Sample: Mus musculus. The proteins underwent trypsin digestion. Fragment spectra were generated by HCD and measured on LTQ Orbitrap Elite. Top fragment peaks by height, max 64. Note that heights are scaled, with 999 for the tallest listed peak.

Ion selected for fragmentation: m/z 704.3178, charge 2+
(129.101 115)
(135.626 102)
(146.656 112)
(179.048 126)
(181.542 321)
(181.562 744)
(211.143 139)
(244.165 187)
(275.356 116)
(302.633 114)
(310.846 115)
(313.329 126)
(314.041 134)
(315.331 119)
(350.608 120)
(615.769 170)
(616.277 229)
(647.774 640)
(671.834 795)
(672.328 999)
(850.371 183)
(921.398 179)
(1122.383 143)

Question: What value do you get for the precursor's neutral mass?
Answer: Applying (m/z − 1.00728) × 2 yields 1406.621 Da.

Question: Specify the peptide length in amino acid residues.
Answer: Its length is 12 residues.

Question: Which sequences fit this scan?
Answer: LPEM(ox)AFSPDC(cam)PK
Assignment confidence: very strong, 99%
Competing matches: n/a

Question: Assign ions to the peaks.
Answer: 244.165 y2, 616.277 y5, 850.371 y7, 921.398 y8, 647.774 y11++, 211.143 b2, 129.101 y1-H2O

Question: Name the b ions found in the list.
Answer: b2.

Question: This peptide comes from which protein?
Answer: Ubiquitin-like modifier-activating enzyme ATG7 (Atg7, Q9D906), residues 285 to 296.